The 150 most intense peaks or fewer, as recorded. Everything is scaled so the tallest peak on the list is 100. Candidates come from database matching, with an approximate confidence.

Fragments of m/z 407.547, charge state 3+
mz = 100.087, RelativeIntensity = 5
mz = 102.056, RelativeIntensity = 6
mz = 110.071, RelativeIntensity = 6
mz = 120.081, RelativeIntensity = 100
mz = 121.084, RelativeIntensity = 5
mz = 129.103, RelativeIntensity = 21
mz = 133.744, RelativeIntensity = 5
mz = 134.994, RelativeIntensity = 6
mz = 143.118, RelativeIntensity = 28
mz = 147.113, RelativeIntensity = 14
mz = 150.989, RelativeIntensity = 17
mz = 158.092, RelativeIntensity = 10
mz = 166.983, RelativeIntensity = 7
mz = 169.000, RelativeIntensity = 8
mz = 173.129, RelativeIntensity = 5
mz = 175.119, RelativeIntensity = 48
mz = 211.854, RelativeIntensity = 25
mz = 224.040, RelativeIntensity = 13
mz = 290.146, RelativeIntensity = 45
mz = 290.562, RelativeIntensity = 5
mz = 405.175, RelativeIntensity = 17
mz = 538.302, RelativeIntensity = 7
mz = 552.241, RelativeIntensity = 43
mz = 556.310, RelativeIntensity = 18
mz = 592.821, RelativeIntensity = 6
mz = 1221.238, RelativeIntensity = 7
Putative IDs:
* KLAGEGLFDDR (very high)
Matched intensity: 63%
Cleavages seen: 5 of 10
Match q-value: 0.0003
Species: Bacillus subtilis
Stretches of unproven order: K1-G6
Peak labels: 120.08 is immonium F, 175.12 is y1, 290.15 is y2, 552.24 is y4, 556.31 is b6, 405.18 is y3, 158.09 is y1-NH3, 538.30 is b6-H2O, 102.06 is immonium E, 121.08 is immonium F isotope

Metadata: The material is from Bacillus subtilis subsp. subtilis str. 168. Sample conditions: strain: 168. Protease: trypsin. Instrument | Q Exactive.